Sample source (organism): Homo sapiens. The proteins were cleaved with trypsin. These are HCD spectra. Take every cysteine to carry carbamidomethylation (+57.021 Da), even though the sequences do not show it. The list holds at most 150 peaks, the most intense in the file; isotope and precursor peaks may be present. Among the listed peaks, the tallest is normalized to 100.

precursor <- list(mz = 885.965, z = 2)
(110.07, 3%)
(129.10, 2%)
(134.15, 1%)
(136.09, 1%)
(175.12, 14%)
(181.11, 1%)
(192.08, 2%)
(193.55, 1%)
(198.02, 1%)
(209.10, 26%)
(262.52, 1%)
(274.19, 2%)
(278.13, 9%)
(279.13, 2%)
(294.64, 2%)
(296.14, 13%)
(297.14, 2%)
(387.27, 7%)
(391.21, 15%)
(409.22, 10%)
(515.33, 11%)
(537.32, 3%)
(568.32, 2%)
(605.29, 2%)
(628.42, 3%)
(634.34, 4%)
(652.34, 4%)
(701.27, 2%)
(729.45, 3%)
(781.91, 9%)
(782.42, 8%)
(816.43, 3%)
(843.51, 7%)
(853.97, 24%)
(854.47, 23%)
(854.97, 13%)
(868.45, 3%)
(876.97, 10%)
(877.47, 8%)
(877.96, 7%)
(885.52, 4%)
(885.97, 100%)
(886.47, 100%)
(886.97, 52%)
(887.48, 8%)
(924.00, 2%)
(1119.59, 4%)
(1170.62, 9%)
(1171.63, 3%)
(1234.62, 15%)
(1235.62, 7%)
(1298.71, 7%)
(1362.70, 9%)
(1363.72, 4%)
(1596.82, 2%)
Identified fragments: y1 (175.12) | y2 (274.19) | y3 (387.27) | y4 (515.33) | y5 (628.42) | y7 (843.51) | y9 (1119.59) | y10 (1234.62) | y11 (1362.70) | y13^2+ (781.91) | b2 (209.10) | b3 (296.14) | b4 (409.22) | b5 (537.32) | b6 (652.34) | b14 (1596.82) | y10-CH4SO (1170.62) | y11-CH4SO (1298.71) | b3-H2O (278.13) | b4-H2O (391.21) | b6-H2O (634.34) | a2 (181.11) | precursor-CH4SO^2+ (853.97) | precursor-H2O^2+ (876.97) | precursor^2+ (885.97) | immonium H (110.07) | b3-H2O isotope (279.13) | b3 isotope (297.14) | y13^2+ isotope (782.42) | precursor-CH4SO^2+ isotope (854.47) | precursor-CH4SO^2+ 2nd isotope (854.97) | precursor-H2O^2+ isotope (877.47) | precursor-H2O^2+ 2nd isotope (877.96) | precursor^2+ isotope (886.47) | precursor^2+ 2nd isotope (886.97) | y10-CH4SO isotope (1171.63) | y10 isotope (1235.62) | y11 isotope (1363.72)
Putative IDs:
- AHSIKDM(ox)ENTLQLVR: secure, 99%
Modified residues: oxidation on M7 | Explained intensity: 93% | Cleavages seen: 11 of 14 | Protein's organism: Homo sapiens | Observed mass: 1769.915 Da | Order not shown by the fragments: A1-H2, M7-E8, N9-T10